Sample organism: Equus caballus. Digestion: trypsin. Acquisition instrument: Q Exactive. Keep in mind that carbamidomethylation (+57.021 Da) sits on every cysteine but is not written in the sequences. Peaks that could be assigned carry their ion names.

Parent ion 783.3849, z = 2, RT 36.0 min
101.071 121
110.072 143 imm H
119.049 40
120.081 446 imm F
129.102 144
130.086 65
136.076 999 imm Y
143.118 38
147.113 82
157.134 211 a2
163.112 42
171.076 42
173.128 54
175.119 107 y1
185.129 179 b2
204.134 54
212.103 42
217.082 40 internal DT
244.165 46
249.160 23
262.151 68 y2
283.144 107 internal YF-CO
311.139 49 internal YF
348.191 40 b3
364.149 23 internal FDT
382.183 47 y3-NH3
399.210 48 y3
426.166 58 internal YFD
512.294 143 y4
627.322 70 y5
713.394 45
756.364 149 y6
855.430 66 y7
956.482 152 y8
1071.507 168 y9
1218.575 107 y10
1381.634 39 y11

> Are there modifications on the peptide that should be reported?
No, nothing to report.

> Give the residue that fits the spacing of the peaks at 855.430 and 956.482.
Difference 101.052, in line with threonine (T) (residue mass 101.048).

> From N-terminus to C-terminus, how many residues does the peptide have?
The peptide has 13 residues.

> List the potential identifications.
1) ALYFDTVEDIHSR | secure

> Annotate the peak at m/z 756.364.
m/z 756.364, ion y6, the last 6 residues (EDIHSR), charge 1+.

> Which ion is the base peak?
The identity of the m/z 136.076 peak is imm Y: the immonium ion of tyrosine.

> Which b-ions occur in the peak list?
b2 and b3.